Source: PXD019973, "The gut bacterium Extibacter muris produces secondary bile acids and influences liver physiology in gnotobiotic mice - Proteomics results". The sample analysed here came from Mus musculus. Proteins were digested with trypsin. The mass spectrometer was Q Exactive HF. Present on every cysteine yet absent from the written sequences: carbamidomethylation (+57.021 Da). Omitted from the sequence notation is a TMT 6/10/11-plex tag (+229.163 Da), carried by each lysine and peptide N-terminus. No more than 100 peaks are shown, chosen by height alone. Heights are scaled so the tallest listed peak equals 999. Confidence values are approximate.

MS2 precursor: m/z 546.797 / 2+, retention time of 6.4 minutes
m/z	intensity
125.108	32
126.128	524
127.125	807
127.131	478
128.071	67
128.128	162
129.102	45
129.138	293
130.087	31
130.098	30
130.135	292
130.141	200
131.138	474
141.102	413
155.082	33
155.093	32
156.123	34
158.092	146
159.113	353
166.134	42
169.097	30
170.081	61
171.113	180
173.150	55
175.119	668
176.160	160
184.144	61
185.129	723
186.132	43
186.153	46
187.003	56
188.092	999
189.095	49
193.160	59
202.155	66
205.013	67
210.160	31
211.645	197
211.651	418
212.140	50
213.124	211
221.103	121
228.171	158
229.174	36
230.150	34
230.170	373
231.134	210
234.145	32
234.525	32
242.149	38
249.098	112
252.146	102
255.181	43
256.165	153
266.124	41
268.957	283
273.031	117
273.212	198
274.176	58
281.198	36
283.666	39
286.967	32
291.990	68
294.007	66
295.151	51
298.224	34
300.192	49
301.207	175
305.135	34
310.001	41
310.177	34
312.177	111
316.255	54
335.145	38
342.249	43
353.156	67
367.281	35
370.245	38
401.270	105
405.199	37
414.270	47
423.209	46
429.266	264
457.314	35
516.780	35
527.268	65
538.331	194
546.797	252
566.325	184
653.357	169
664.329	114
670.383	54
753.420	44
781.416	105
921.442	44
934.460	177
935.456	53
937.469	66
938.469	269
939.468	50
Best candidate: AQHSQHR 0.99
Mods: only the fixed ones | Monoisotopic mass: 1091.5787 Da | Intensity explained: 46% | Cleavages seen: 6 of 6 | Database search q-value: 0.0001 | Protein: Glutamate dehydrogenase 1, mitochondrial (Glud1, P26443) | Position in protein: 137-143 | Neutral mass: 1091.579 Da | Residues the ladder does not order: none
What each peak is: reporter at 126.128; reporter at 127.125; reporter at 127.131; reporter at 128.128; reporter at 129.138; reporter at 130.135; reporter at 130.141; reporter at 131.138; y1-NH3 at 158.092; y1 at 175.119; intact tag at 230.170; a1 at 273.212; y2-NH3 at 295.151; b1 at 301.207; y2 at 312.177; int QHS-H2O at 335.145; int QHS at 353.156; a2 at 401.270; y3-NH3 at 423.209; b2 at 429.266; y4 at 527.268; a3 at 538.331; parent^2 at 546.797; b3 at 566.325; b4 at 653.357; y5 at 664.329; a5 at 753.420; b5 at 781.416